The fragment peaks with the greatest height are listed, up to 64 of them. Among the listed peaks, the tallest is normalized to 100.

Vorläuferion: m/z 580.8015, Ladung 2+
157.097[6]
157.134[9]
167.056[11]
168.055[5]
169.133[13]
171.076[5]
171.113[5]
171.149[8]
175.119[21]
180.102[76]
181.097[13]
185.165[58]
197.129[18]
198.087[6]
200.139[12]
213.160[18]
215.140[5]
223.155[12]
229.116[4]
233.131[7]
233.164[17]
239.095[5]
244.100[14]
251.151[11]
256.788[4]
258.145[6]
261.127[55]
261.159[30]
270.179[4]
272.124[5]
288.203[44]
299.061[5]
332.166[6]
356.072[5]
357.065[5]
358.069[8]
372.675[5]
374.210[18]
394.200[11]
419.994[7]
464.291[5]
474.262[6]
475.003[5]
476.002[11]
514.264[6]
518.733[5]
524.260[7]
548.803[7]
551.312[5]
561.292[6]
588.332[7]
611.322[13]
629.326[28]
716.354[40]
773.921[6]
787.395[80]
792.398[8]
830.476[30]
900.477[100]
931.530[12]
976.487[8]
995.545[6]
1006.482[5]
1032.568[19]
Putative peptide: LM(ox)LASPEDIR
Assignment confidence: 99%
Elemental formula: C49H85N13O17S
Mass error: -1.9 ppm
Intensity explained: 46%
Backbone bonds with an ion: 7 of 9
From protein: DNA-directed RNA polymerase subunit beta' (rpoC, O67763)
Location: 16-25
Taxon: Aquifex aeolicus
Residues whose order the peaks leave open: S5-P6, E7-D8
What each peak is:
157.097[6] none
157.134[9] none
167.056[11] none
168.055[5] none
169.133[13] none
171.076[5] none
171.113[5] none
171.149[8] none
175.119[21] y1
180.102[76] none
181.097[13] none
185.165[58] none
197.129[18] b2-64
198.087[6] none
200.139[12] none
213.160[18] none
215.140[5] none
223.155[12] none
229.116[4] internal DI
233.131[7] a2
233.164[17] none
239.095[5] none
244.100[14] none
251.151[11] none
256.788[4] none
258.145[6] none
261.127[55] b2
261.159[30] none
270.179[4] none
272.124[5] none
288.203[44] y2
299.061[5] none
332.166[6] internal M(ox)LA
356.072[5] none
357.065[5] none
358.069[8] none
372.675[5] none
374.210[18] b3
394.200[11] y7^2
419.994[7] none
464.291[5] none
474.262[6] none
475.003[5] none
476.002[11] none
514.264[6] b5-18
518.733[5] none
524.260[7] y9^2
548.803[7] parent-64^2
551.312[5] none
561.292[6] none
588.332[7] none
611.322[13] b6-18
629.326[28] b6
716.354[40] y6
773.921[6] none
787.395[80] y7
792.398[8] none
830.476[30] none
900.477[100] y8
931.530[12] none
976.487[8] none
995.545[6] none
1006.482[5] none
1032.568[19] none

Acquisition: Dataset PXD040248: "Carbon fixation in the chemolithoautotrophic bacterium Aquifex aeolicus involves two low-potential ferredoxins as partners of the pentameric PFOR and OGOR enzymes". The sample comes from Aquifex aeolicus. Sample conditions: strain: VF5; material: cells; medium: SME mineral medium with H2/CO2 and thiosulfate; time: late exponential phase; extract: soluble fraction. Proteins were subjected to digestion with trypsin. Spectra were acquired by HCD fragmentation; the instrument was Q Exactive.